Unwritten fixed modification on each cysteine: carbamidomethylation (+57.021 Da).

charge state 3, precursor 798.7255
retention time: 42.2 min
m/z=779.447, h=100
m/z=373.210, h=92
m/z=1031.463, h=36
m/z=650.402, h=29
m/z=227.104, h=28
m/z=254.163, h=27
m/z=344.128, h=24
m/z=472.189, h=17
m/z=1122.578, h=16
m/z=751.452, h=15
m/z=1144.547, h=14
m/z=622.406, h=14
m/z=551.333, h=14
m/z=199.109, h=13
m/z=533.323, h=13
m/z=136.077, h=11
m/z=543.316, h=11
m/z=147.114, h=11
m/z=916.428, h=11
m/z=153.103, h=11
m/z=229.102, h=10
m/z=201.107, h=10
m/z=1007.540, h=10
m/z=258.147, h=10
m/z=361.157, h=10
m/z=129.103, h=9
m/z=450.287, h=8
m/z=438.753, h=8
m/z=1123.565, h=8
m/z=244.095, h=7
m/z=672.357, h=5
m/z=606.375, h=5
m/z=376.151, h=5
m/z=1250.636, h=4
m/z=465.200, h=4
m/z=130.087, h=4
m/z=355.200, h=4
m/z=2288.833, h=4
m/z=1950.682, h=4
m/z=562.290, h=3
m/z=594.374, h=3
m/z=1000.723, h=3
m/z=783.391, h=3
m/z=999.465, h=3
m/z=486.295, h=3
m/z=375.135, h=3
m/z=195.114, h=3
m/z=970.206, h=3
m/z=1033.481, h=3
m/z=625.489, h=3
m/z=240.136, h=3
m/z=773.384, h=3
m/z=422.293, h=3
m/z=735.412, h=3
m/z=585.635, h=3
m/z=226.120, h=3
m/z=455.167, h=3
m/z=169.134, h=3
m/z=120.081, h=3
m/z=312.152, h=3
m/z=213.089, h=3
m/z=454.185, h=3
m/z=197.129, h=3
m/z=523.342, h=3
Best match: PRPVTVEPMDQLDDEEGLPEK
Assignment confidence: 99%
Formula: C102H164N26O38S; Theoretical neutral mass: 2393.1421 Da; Error: +5.3 ppm; From protein: Non-POU domain-containing octamer-binding protein (NONO, Q15233)
Explained peaks:
129.103	y1-H2O
130.087	y1-NH3
147.114	y1
169.134	int PV-CO
197.129	int PV
199.109	int EP-CO
201.107	int PM-CO
227.104	int EP
229.102	int PM
244.095	int DQ
254.163	b2
258.147	y2-H2O
344.128	int PMD
355.200	y3-H2O
373.210	y3
375.135	int MDQ
422.293	a4
438.753	b8++
450.287	b4
472.189	int PMDQ
486.295	y4
523.342	a5
533.323	b5-H2O
543.316	y5
551.333	b5
622.406	a6
650.402	b6
672.357	y6
751.452	a7
779.447	b7
783.391	y7-H2O
916.428	y8
1007.540	b9
1031.463	y9
1122.578	b10
1144.547	y10
1250.636	b11

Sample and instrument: Sample source (organism): Homo sapiens. Ions fragmented via HCD.